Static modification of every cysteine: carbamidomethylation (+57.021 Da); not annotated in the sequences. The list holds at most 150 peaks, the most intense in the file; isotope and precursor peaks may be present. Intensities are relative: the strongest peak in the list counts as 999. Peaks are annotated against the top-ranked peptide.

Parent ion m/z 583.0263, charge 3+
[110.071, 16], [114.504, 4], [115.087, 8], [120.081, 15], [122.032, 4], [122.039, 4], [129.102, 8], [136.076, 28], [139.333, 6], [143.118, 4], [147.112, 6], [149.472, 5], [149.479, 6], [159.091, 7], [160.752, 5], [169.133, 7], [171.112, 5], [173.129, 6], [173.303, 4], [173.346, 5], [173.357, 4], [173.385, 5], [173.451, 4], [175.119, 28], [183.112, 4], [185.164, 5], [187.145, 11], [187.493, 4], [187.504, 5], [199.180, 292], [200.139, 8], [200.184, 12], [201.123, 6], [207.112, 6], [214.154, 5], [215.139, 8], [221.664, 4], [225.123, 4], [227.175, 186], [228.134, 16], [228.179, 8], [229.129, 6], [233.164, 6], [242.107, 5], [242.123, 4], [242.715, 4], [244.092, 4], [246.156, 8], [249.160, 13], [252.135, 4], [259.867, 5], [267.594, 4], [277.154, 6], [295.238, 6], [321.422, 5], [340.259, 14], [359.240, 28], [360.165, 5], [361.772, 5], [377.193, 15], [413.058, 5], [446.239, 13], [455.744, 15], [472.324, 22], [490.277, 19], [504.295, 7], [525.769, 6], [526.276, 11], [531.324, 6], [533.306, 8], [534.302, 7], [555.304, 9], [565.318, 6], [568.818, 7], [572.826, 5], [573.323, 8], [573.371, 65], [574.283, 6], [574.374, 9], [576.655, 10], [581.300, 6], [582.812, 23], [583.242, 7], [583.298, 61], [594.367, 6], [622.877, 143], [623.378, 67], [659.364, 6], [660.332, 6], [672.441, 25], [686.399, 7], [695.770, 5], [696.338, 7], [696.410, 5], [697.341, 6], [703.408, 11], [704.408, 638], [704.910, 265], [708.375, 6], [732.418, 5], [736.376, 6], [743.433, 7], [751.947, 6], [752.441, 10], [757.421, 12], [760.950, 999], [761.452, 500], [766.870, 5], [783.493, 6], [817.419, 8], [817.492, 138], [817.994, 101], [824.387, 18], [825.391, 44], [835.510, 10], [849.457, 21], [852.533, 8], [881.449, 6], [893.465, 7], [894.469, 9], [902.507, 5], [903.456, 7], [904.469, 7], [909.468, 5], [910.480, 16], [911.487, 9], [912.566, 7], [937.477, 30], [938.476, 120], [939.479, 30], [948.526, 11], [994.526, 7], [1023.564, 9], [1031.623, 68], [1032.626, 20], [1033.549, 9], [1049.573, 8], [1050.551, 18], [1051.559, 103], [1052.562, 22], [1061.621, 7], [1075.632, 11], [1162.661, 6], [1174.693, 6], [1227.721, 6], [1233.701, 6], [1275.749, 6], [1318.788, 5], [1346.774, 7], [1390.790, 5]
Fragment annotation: 175.119 y1 | 246.156 y2 | 359.240 y3 | 472.324 y4 | 573.371 y5 | 672.441 y6 | 835.510 y7 | 1031.623 y9 | 594.367 y10^2+ | 622.877 y11^2+ | 704.408 y12^2+ | 760.950 y13^2+ | 817.492 y14^2+ | 227.175 b2 | 340.259 b3 | 912.566 b8 | 1075.632 b9 | 1174.693 b10 | 1275.749 b11 | 229.129 y2-NH3 | 1227.721 y11-NH3 | 1390.790 y12-NH3 | 751.947 y13-H2O^2+ | 752.441 y13-NH3^2+ | 686.399 b12-NH3^2+ | 199.180 a2 | 173.129 internal VT-CO | 183.112 internal VT-H2O | 187.145 internal TL-CO | 201.123 internal VT | 215.139 internal TL | 249.160 internal IY-CO | 277.154 internal IY | 377.193 internal YGR | 490.277 internal IYGR | 136.076 imm(Y) | 200.184 a2 M+1 | 228.179 b2 M+1 | 574.374 y5 M+1 | 623.378 y11^2+ M+1 | 704.910 y12^2+ M+1 | 761.452 y13^2+ M+1 | 817.994 y14^2+ M+1 | 1032.626 y9 M+1
Best match: LLIYGRPVYVTLIAR
Reliability: 99%
Close rivals: none close
Explained intensity: 77%
Taxon: Homo sapiens
Measured neutral mass: 1746.057 Da

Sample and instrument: Sample source (organism): Homo sapiens. Conditions of this sample: strain: U2OS; material: cells; genotype: overexpression of TMEM55B-GFP; extract: GFP immunoprecipitation, gel bands. The protease here was trypsin. Acquired on Orbitrap Fusion Lumos with HCD.